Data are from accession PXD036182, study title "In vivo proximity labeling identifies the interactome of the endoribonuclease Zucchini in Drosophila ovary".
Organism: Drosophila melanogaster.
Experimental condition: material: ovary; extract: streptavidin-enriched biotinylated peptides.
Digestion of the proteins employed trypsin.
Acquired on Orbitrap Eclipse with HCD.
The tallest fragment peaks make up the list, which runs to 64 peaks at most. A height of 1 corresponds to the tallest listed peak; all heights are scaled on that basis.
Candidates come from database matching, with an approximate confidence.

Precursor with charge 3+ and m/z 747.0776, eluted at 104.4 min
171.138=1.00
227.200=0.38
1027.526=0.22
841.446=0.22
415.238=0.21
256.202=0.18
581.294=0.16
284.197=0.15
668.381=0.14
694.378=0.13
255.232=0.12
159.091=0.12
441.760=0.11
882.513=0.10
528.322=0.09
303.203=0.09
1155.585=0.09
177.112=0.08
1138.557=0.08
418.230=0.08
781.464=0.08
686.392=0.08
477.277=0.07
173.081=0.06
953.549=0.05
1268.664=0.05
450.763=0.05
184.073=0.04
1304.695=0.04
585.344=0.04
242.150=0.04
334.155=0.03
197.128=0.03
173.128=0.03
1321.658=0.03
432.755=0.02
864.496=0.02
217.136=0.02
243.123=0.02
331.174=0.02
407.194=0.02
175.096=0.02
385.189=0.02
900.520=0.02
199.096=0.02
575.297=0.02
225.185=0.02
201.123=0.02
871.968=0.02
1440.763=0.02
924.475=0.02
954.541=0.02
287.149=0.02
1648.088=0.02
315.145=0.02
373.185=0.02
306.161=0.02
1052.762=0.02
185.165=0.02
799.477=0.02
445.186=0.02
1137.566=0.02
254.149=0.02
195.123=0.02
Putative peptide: (+57.02)-IIMIGTLTALQWFIYDGVK - 0.70
Peak labels:
171.138=1.00 = unknown
227.200=0.38 = unknown
1027.526=0.22 = y8
841.446=0.22 = y7
415.238=0.21 = b3
256.202=0.18 = a2
581.294=0.16 = y5
284.197=0.15 = b2
668.381=0.14 = b6-H2O
694.378=0.13 = y6
255.232=0.12 = unknown
159.091=0.12 = imm W
441.760=0.11 = unknown
882.513=0.10 = b8-H2O
528.322=0.09 = b4
303.203=0.09 = y3
1155.585=0.09 = y9
177.112=0.08 = unknown
1138.557=0.08 = y9-NH3
418.230=0.08 = y4
781.464=0.08 = b7-H2O
686.392=0.08 = b6
477.277=0.07 = unknown
173.081=0.06 = unknown
953.549=0.05 = b9-H2O
1268.664=0.05 = y10
450.763=0.05 = unknown
184.073=0.04 = unknown
1304.695=0.04 = unknown
585.344=0.04 = b5
242.150=0.04 = int LQ
334.155=0.03 = int WF
197.128=0.03 = unknown
173.128=0.03 = unknown
1321.658=0.03 = unknown
432.755=0.02 = unknown
864.496=0.02 = unknown
217.136=0.02 = unknown
243.123=0.02 = unknown
331.174=0.02 = unknown
407.194=0.02 = unknown
175.096=0.02 = unknown
385.189=0.02 = unknown
900.520=0.02 = b8
199.096=0.02 = unknown
575.297=0.02 = int LQWF
225.185=0.02 = unknown
201.123=0.02 = unknown
871.968=0.02 = unknown
1440.763=0.02 = y12
924.475=0.02 = unknown
954.541=0.02 = unknown
287.149=0.02 = int QW-CO
1648.088=0.02 = unknown
315.145=0.02 = int QW
373.185=0.02 = unknown
306.161=0.02 = int WF-CO
1052.762=0.02 = unknown
185.165=0.02 = unknown
799.477=0.02 = b7
445.186=0.02 = unknown
1137.566=0.02 = y9-H2O
254.149=0.02 = unknown
195.123=0.02 = unknown